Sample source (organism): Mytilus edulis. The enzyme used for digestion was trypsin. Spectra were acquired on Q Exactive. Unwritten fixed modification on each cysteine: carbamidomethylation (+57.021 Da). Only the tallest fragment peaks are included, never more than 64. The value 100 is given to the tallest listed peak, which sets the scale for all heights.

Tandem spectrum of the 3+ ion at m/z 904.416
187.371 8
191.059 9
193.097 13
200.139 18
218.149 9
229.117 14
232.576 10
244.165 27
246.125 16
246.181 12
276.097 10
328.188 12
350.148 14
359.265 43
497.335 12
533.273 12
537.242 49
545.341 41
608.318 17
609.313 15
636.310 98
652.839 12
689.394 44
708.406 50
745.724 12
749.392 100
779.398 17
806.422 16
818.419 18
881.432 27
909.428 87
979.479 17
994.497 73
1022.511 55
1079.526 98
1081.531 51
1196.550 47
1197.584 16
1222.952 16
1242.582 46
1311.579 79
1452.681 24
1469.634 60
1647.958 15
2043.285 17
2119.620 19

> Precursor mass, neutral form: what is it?
Neutral mass: 2710.226 Da; formula: (m/z − 1.00728) × 3.

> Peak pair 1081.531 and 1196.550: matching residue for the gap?
The gap equals 115.019 and corresponds to aspartate (D), which has a residue mass of 115.027.

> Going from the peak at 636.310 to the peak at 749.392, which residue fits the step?
The two peaks differ by 113.082; this matches leucine or isoleucine (L/I), residue mass 113.084.

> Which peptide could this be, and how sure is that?
NLDHGVLCIGYGTDDSGNDYWLVK (near certain)

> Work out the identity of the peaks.
246.181 y2+, 359.265 y3+, 545.341 y4+, 708.406 y5+, 994.497 y8+, 1081.531 y9+, 1196.550 y10+, 1311.579 y11+, 1469.634 y13+, 537.242 b5+, 636.310 b6+, 749.392 b7+, 909.428 b8+, 1022.511 b9+, 1079.526 b10+, 1242.582 b11+, 200.139 a2+, 608.318 a6+, 881.432 a8+, 229.117 int(LD), 350.148 int(YW)

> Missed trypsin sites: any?
No missed sites.

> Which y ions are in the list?
y2, y3, y4, y5, y8, y9, y10, y11 and y13.